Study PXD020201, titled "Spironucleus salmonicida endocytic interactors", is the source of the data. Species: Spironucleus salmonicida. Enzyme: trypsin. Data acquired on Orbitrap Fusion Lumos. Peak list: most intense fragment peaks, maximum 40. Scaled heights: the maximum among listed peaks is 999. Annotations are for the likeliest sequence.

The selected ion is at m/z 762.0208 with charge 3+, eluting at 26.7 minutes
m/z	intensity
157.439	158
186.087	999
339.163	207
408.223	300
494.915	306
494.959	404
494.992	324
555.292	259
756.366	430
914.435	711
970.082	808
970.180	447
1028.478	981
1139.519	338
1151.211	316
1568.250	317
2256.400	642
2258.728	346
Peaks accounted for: 186.087 b2; 339.163 b4-NH3; 408.223 y3; 555.292 y4; 756.366 y6; 914.435 y8; 1028.478 y9; 1139.519 y10-NH3
Suggested sequence: ANLGDLAENETQNGTSNFNFK (90%)
PTMs: none; Chemical formula: C96H146N28O37; Mass error: +0.1 ppm; Bond coverage: 6 of 20; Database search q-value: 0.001; Precursor neutral mass: 2283.041 Da; Residues the ladder does not order: A1-N2, L3-Q12, G14-T15, S16-N17, N19-K21